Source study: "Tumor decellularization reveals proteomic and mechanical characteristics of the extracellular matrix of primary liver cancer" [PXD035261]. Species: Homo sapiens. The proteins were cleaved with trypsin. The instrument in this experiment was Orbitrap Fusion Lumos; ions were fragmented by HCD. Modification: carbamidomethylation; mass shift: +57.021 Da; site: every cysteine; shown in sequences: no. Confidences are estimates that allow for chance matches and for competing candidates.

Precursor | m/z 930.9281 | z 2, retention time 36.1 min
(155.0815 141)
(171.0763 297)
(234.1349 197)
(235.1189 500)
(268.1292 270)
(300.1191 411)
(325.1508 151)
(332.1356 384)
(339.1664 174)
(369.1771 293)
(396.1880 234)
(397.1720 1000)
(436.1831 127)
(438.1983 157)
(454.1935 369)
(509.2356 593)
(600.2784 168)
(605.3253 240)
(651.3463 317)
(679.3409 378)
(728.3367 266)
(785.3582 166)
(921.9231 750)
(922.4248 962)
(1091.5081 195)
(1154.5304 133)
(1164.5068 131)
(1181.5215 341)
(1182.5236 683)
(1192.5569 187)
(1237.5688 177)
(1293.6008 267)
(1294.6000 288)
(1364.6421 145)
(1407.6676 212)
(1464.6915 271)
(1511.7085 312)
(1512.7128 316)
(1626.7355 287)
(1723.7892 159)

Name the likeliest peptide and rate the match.
HPDFATTGQWDVTTER 99%

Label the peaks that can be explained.
* 922.42 = precursor-H2O++ isotope
* 921.92 = precursor-H2O++
* 509.24 = y8-NH3++
* 235.12 = b2
* 332.14 = b3-H2O
* 1512.71 = y13 isotope
* 1511.71 = y13
* 1294.60 = y11 isotope
* 1626.74 = y14
* 1293.60 = y11
* 605.33 = y5
* 1091.51 = y9
* 1192.56 = y10
* 1723.79 = y15
* 1364.64 = y12

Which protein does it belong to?
Flavin-containing monooxygenase 3 (FMO3, P31513), residues 116 to 131.

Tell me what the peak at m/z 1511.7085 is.
The ion observed at m/z 1511.7085 is y13. It represents the last 13 residues (FATTGQWDVTTER), charge 1+.

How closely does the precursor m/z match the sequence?
Calculated m/z: 930.9292; error: -1.2 ppm.

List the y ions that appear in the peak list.
y5, y9, y10, y11, y12, y13, y14 and y15.